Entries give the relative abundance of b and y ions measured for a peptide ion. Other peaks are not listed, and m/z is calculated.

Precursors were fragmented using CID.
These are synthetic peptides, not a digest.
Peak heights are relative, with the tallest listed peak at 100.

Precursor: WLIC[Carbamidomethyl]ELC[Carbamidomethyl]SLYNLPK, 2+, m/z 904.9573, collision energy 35
300.1707, 21% = b2
357.2496, 15% = y3
413.2547, 13% = b3
471.2926, 27% = y4
497.7549, 1% = y8++
554.2970, 1% = y9++
573.2853, 6% = b4
618.8183, 2% = y10++
634.3559, 58% = y5
698.8336, 6% = y11++
702.3279, 20% = b5
747.4399, 23% = y6
755.3756, 48% = y12++
811.9177, 3% = y13++
815.4120, 29% = b6
834.4720, 66% = y7
975.4427, 18% = b7
994.5026, 100% = y8
1062.4747, 8% = b8
1107.5867, 62% = y9
1175.5587, 18% = b9
1236.6293, 48% = y10
1338.6221, 16% = b10
1396.6599, 92% = y11
1452.6650, 17% = b11
1509.7440, 40% = y12
1565.7490, 52% = b12
1622.8280, 1% = y13
1662.8019, 1% = b13

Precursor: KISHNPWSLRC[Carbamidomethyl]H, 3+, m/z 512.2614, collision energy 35
156.0768, 5% = y1
165.1128, 1% = b3++
233.6423, 1% = b4++
236.6079, 1% = y3++
242.1863, 2% = b2
290.6637, 5% = b5++
293.1499, 2% = y4++
316.1074, 3% = y2
329.2183, 1% = b3
336.6660, 2% = y5++
339.1901, 7% = b6++
429.7056, 2% = y6++
432.2298, 21% = b7++
466.2773, 16% = b4
472.2085, 10% = y3
475.7458, 11% = b8++
478.2320, 50% = y7++
532.2878, 2% = b9++
535.2534, 12% = y8++
580.3202, 9% = b5
585.2926, 12% = y4
603.7829, 13% = y9++
610.3384, 8% = b10++
647.2989, 100% = y10++
672.3246, 49% = y5
677.3729, 3% = b6
690.3537, 21% = b11++
703.8409, 90% = y11++
858.4039, 4% = y6
863.4523, 1% = b7
950.4843, 1% = b8
955.4567, 15% = y7
1069.4996, 4% = y8

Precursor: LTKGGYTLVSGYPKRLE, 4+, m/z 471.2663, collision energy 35
148.0604, 1% = y1
172.1206, 1% = b3++
182.4517, 1% = y4+++
215.1390, 6% = b2
229.1421, 1% = b5++
261.1445, 1% = y2
269.1571, 1% = y6+++
273.1739, 1% = y4++
310.6738, 1% = b6++
317.1749, 1% = y8+++
321.7003, 6% = y5++
343.2340, 5% = b3
350.1977, 15% = y9+++
361.1976, 7% = b7++
387.8924, 13% = y10+++
400.2554, 4% = b4
417.7396, 9% = b8++
421.5750, 11% = y11+++
431.7427, 11% = y7++
457.2769, 1% = b5
467.2738, 1% = b9++
475.2587, 15% = y8++
489.2732, 1% = b14+++
510.7899, 1% = b10++
524.7929, 100% = y9++
539.3006, 1% = b11++
541.3069, 1% = b15+++
545.3406, 3% = y4
556.6420, 23% = y15+++
579.0016, 2% = b16+++
581.3350, 49% = y10++
590.3246, 52% = y16+++
620.3402, 8% = b6
631.8588, 12% = y11++
642.3933, 11% = y5
669.3586, 1% = b13++
713.3904, 1% = y12++
721.3879, 15% = b7
733.4061, 1% = b14++
741.9012, 1% = y13++
770.4119, 3% = y14++
805.4567, 1% = y6
811.4567, 1% = b15++
834.4594, 7% = y15++
834.4720, 7% = b8
862.4781, 1% = y7
933.5404, 1% = b9
949.5101, 1% = y8
1048.5786, 1% = y9

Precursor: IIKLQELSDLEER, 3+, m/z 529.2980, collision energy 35
175.1190, 3% = y1
217.1057, 1% = y3++
227.1754, 20% = b2
234.6808, 1% = b4++
273.6477, 2% = y4++
298.7101, 1% = b5++
304.1616, 16% = y2
331.1612, 3% = y5++
355.2704, 4% = b3
363.2314, 9% = b6++
374.6772, 15% = y6++
419.7735, 37% = b7++
431.2193, 10% = y7++
433.2041, 42% = y3
463.2895, 15% = b8++
468.3544, 4% = b4
495.7405, 4% = y8++
520.8030, 28% = b9++
546.2882, 33% = y4
559.7698, 2% = y9++
577.3450, 10% = b10++
596.4130, 9% = b5
616.3119, 6% = y10++
641.8663, 4% = b11++
661.3151, 46% = y5
680.3594, 100% = y11++
706.3876, 2% = b12++
725.4556, 33% = b6
736.9014, 42% = y12++
748.3472, 92% = y6
838.5397, 13% = b7
861.4312, 6% = y7
925.5717, 3% = b8
990.4738, 3% = y8
1040.5986, 4% = b9
1118.5323, 1% = y9
1153.6827, 1% = b10
1231.6165, 1% = y10

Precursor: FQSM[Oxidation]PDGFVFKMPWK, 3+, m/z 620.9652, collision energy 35
276.1343, 17% = b2
281.1463, 1% = y4++
333.1921, 1% = y2
345.1938, 1% = y5++
363.1663, 3% = b3
418.7280, 3% = y6++
430.2449, 4% = y3
468.2622, 4% = y7++
510.2017, 5% = b4
561.2853, 6% = y4
570.3071, 14% = y9++
627.8206, 1% = y10++
650.8052, 2% = b11++
676.3470, 41% = y11++
689.3803, 3% = y5
716.3254, 3% = b12++
722.2814, 3% = b6
749.8647, 27% = y12++
779.3029, 2% = b7
793.3807, 100% = y13++
836.4487, 8% = y6
857.4100, 8% = y14++
857.8915, 8% = b14++
926.3713, 3% = b8
935.5172, 2% = y7
1025.4397, 2% = b9
1082.5856, 1% = y8
1139.6071, 2% = y9
1172.5081, 1% = b10
1254.6340, 1% = y10
1300.6030, 1% = b11
1351.6868, 1% = y11
1431.6436, 1% = b12

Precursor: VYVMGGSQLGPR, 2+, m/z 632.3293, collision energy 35
263.1390, 37% = b2
272.1717, 23% = y2
329.1876, 45% = y6++
329.1932, 45% = y3
357.6983, 1% = y7++
362.2074, 46% = b3
386.2090, 1% = y8++
442.2773, 25% = y4
451.7293, 6% = y9++
493.2479, 17% = b4
501.2635, 36% = y10++
550.2694, 17% = b5
570.3358, 9% = y5
582.7952, 8% = y11++
607.2908, 7% = b6
657.3679, 10% = y6
694.3229, 4% = b7
714.3893, 33% = y7
771.4108, 100% = y8
822.3815, 12% = b8
902.4512, 85% = y9
935.4655, 44% = b9
992.4870, 23% = b10
1001.5197, 52% = y10
1089.5398, 2% = b11
1164.5830, 1% = y11

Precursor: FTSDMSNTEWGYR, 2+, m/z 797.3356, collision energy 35
249.1234, 6% = b2
336.1554, 1% = b3
338.1823, 8% = y2
395.2037, 44% = y3
406.1903, 2% = y6++
451.1823, 10% = b4
463.2118, 1% = y7++
572.2480, 4% = y9++
581.2831, 75% = y4
582.2228, 31% = b5
629.7615, 1% = y10++
669.2549, 10% = b6
673.2775, 22% = y11++
710.3256, 35% = y5
723.8013, 10% = y12++
783.2978, 8% = b7
811.3734, 32% = y6
884.3455, 6% = b8
925.4163, 41% = y7
1012.4483, 100% = y8
1013.3881, 52% = b9
1143.4888, 27% = y9
1199.4674, 16% = b10
1256.4888, 4% = b11
1258.5157, 15% = y10
1345.5477, 34% = y11
1419.5521, 8% = b12
1446.5955, 1% = y12

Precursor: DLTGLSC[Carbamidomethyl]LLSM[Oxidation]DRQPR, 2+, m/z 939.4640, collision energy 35
272.1717, 2% = y2
330.1660, 1% = b3
387.1874, 3% = b4
400.2303, 9% = y3
500.2715, 2% = b5
509.7585, 1% = y8++
556.3314, 57% = y4
566.3006, 1% = y9++
587.3035, 2% = b6
646.3159, 2% = y10++
671.3583, 2% = y5
689.8319, 1% = y11++
739.8525, 1% = b13++
746.3740, 5% = y12++
747.3342, 4% = b7
803.8818, 4% = b14++
818.3937, 2% = y6
825.4085, 6% = y14++
852.4082, 4% = b15++
860.4182, 14% = b8
881.9506, 100% = y15++
905.4258, 3% = y7
973.5023, 14% = b9
1060.5343, 5% = b10
1131.5939, 1% = y9
1207.5697, 5% = b11
1291.6245, 1% = y10
1322.5967, 12% = b12
1378.6566, 1% = y11
1478.6978, 3% = b13
1491.7406, 1% = y12
1548.7621, 1% = y13
1606.7563, 6% = b14
1649.8098, 1% = y14
1703.8091, 1% = b15

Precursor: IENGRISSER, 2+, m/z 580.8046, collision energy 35
175.1190, 9% = y1
243.1339, 4% = b2
296.1585, 1% = y5++
304.1616, 1% = y2
342.1954, 1% = b6++
357.1768, 1% = b3
374.2090, 2% = y6++
385.7114, 2% = b7++
391.1936, 3% = y3
402.7198, 4% = y7++
414.1983, 1% = b4
429.2274, 1% = b8++
459.7412, 100% = y8++
478.2256, 8% = y4
524.2625, 4% = y9++
570.2994, 6% = b5
591.3097, 12% = y5
683.3835, 3% = b6
747.4108, 1% = y6
770.4155, 4% = b7
804.4323, 1% = y7
857.4476, 4% = b8
918.4752, 1% = y8
986.4902, 32% = b9

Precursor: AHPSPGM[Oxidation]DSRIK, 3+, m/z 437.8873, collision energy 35
147.1128, 1% = y1
197.0977, 1% = b4++
209.1033, 18% = b2
252.1686, 1% = y4++
260.1969, 1% = y2
274.1348, 1% = b6++
306.1561, 1% = b3
309.6821, 1% = y5++
347.6525, 1% = b7++
383.1998, 1% = y6++
393.1881, 1% = b4
405.1660, 1% = b8++
411.7105, 1% = y7++
416.2980, 1% = y3
448.6820, 1% = b9++
460.2369, 7% = y8++
490.2408, 1% = b5
503.3300, 2% = y4
503.7529, 2% = y9++
526.7325, 1% = b10++
547.2623, 1% = b6
552.2793, 100% = y10++
583.2746, 1% = b11++
618.3569, 1% = y5
620.8088, 1% = y11++
694.2977, 1% = b7
765.3923, 1% = y6
809.3246, 1% = b8
822.4138, 1% = y7
919.4666, 1% = y8
1006.4986, 1% = y9

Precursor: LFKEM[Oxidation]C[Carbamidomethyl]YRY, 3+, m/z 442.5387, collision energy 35
182.0812, 2% = y1
195.1310, 1% = b3++
251.1264, 1% = y3++
261.1598, 8% = b2
331.1418, 1% = y4++
333.1700, 1% = b5++
338.1823, 2% = y2
389.2547, 1% = b3
404.6595, 2% = y5++
413.1853, 1% = b6++
469.1808, 1% = y6++
494.7170, 1% = b7++
501.2456, 6% = y3
518.2973, 1% = b4
533.2283, 78% = y7++
572.7675, 2% = b8++
606.7625, 100% = y8++
661.2762, 2% = y4
665.3327, 1% = b5
808.3116, 1% = y5
825.3633, 1% = b6
937.3542, 1% = y6

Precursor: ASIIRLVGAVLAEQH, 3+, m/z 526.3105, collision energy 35
156.0768, 2% = y1
159.0764, 1% = b2
242.6112, 1% = y4++
271.1765, 1% = b5++
272.1605, 1% = b3
348.6874, 1% = y6++
384.2060, 1% = y7++
385.2445, 6% = b4
413.1779, 40% = y3
462.2509, 1% = y9++
484.2150, 100% = y4
541.3456, 4% = b5
582.8768, 34% = b12++
597.2991, 91% = y5
647.3981, 5% = b13++
653.3855, 27% = y12++
654.4297, 8% = b6
696.3675, 12% = y6
709.9276, 16% = y13++
711.4274, 5% = b14++
753.4435, 15% = y14++
753.4981, 15% = b7
767.4046, 3% = y7
810.5196, 4% = b8
824.4261, 21% = y8
881.5567, 30% = b9
923.4945, 1% = y9
980.6251, 26% = b10
1036.5786, 1% = y10
1093.7092, 1% = b11
1164.7463, 1% = b12
1305.7638, 1% = y12

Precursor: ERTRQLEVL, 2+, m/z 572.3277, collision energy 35
231.1703, 4% = y2
272.1535, 2% = b4++
286.1510, 3% = b2
336.1828, 5% = b5++
360.2129, 1% = y3
379.2320, 1% = y6++
387.1987, 1% = b3
392.7249, 12% = b6++
457.2462, 66% = b7++
473.2970, 1% = y4
506.7803, 28% = b8++
507.8064, 100% = y8++
543.2997, 4% = b4
601.3555, 1% = y5
671.3583, 1% = b5
757.4567, 3% = y6
784.4424, 1% = b6
858.5043, 9% = y7
913.4850, 1% = b7
1012.5534, 1% = b8
1014.6055, 1% = y8

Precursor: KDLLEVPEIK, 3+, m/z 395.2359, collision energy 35
122.5682, 1% = b2++
147.1128, 3% = y1
179.1103, 1% = b3++
195.1234, 1% = y3++
235.6523, 2% = b4++
243.6497, 52% = y4++
244.1292, 52% = b2
260.1969, 2% = y2
293.1840, 13% = y5++
300.1736, 16% = b5++
349.7078, 77% = b6++
357.2133, 4% = b3
357.7053, 5% = y6++
389.2395, 3% = y3
398.2342, 1% = b7++
462.7555, 2% = b8++
470.2973, 8% = b4
486.2922, 100% = y4
519.2975, 1% = b9++
528.3028, 1% = y9++
585.3607, 13% = y5
599.3399, 59% = b5
698.4083, 19% = b6
714.4033, 3% = y6
795.4611, 1% = b7
827.4873, 1% = y7
924.5037, 1% = b8